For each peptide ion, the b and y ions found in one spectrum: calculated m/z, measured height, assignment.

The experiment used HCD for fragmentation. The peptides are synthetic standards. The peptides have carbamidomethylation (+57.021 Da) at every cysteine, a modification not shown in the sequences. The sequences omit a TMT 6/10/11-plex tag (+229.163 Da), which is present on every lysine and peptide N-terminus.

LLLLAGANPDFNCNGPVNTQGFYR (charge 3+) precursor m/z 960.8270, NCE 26
175.119 17 y(1)+
338.182 20 y(2)+
343.254 7 b(1)+
456.338 8 b(2)+
485.251 7 y(3)+
541.275 15 y(9)++
542.272 41 y(4)+
569.422 16 b(3)+
670.331 17 y(5)+
682.506 25 b(4)+
753.544 30 b(5)+
771.378 27 y(6)+
810.565 19 b(6)+
881.602 48 b(7)+
885.421 49 y(7)+
943.418 47 y(16)++
995.645 100 b(8)+
1081.542 30 y(9)+
1138.564 26 y(10)+
1207.725 15 b(10)+
1252.607 24 y(11)+
1354.793 14 b(11)+
1412.638 16 y(12)+
1468.836 10 b(12)+
1526.681 10 y(13)+

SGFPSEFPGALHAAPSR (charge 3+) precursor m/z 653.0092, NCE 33
175.119 8 y(1)+
317.202 3 b(1)+
319.672 39 y(6)++
359.204 20 y(3)+
374.224 7 b(2)+
376.214 7 y(7)++
411.733 4 y(8)++
430.241 29 y(4)+
440.243 7 y(9)++
488.770 85 y(10)++
501.278 62 y(5)+
521.292 71 b(3)+
562.304 16 y(11)++
618.345 8 b(4)+
638.337 61 y(6)+
705.377 18 b(5)+
718.868 3 y(14)++
728.875 8 b(12)++
751.421 21 y(7)+
764.393 6 b(13)++
799.912 4 b(14)++
822.458 7 y(8)+
834.419 100 b(6)+
879.480 27 y(9)+
976.532 82 y(10)+
981.488 47 b(7)+
1123.601 5 y(11)+
1135.562 3 b(9)+
1206.599 11 b(10)+
1319.683 10 b(11)+

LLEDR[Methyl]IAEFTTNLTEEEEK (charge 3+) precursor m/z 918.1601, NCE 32
343.254 27 b(1)+
376.276 61 y(1)+
435.766 11 b(5)++
456.338 12 b(2)+
492.308 3 b(6)++
497.251 5 y(6)++
505.318 53 y(2)+
527.827 5 b(7)++
585.381 24 b(3)+
592.348 33 b(8)++
634.361 52 y(3)+
665.882 15 b(9)++
700.408 41 b(4)+
716.406 23 b(10)++
763.404 58 y(4)+
766.930 27 b(11)++
823.951 100 b(12)++
880.493 77 b(13)++
892.446 67 y(5)+
931.017 41 b(14)++
993.494 92 y(6)+
995.538 40 b(15)++
1027.036 36 y(15)++
1060.060 26 b(16)++
1084.550 18 y(16)++
1106.578 16 y(7)+
1124.581 12 b(17)++
1149.071 5 y(17)++
1189.102 12 b(18)++
1205.613 16 y(18)++
1220.621 13 y(8)+
1321.668 11 y(9)+
1422.716 5 y(10)+
1431.804 4 b(10)+
1569.785 4 y(11)+

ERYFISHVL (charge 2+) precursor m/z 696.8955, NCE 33
231.170 2 y(2)+
368.229 4 y(3)+
455.261 2 y(4)+
513.284 8 b(6)++
581.814 100 b(7)++
631.348 43 b(8)++
938.530 4 b(5)+
1025.562 8 b(6)+
1162.621 4 b(7)+

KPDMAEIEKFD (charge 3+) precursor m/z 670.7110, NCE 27
134.045 1 y(1)+
281.113 2 y(2)+
294.218 18 b(1)++
400.258 100 b(3)++
465.778 11 b(4)++
501.296 9 b(5)++
565.818 32 b(6)++
587.428 9 b(1)+
622.360 17 b(7)++
638.371 15 y(3)+
686.881 14 b(8)++
712.352 4 y(10)++
767.414 14 y(4)+
880.498 8 y(5)+
1009.540 3 y(6)+
1080.578 3 y(7)+
1211.618 17 y(8)+
1423.698 4 y(10)+

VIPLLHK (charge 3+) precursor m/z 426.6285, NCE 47
257.171 17 y(2)++
329.239 100 b(1)+
376.276 50 y(1)+
442.323 99 b(2)+
513.335 15 y(2)+
539.375 4 b(3)+
626.419 2 y(3)+
652.460 4 b(4)+

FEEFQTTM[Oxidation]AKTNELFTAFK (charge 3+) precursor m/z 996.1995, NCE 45
376.276 57 y(1)+
377.239 44 b(1)+
478.294 30 y(6)++
506.281 74 b(2)+
523.344 38 y(2)+
594.381 27 y(3)+
635.324 100 b(3)+
695.429 25 y(4)+
782.392 44 b(4)+
828.990 1 y(10)++
842.497 22 y(5)+
910.451 38 b(5)+
955.581 11 y(6)+
1011.498 17 b(6)+
1112.546 10 b(7)+
1198.667 6 y(8)+
1299.715 5 y(9)+

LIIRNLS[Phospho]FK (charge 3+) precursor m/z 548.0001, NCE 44
343.254 74 b(1)+
363.265 56 b(4)++
376.276 94 y(1)+
420.287 32 b(5)++
456.338 100 b(2)+
476.829 8 b(6)++
523.344 40 y(2)+
569.422 41 b(3)+
725.523 10 b(4)+

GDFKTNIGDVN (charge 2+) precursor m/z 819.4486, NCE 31
402.219 10 b(2)+
504.300 2 b(5)++
561.321 12 b(6)++
617.863 14 b(7)++
646.374 7 b(8)++
703.888 100 b(9)++
753.422 27 b(10)++
906.545 1 b(4)+
1236.679 2 y(9)+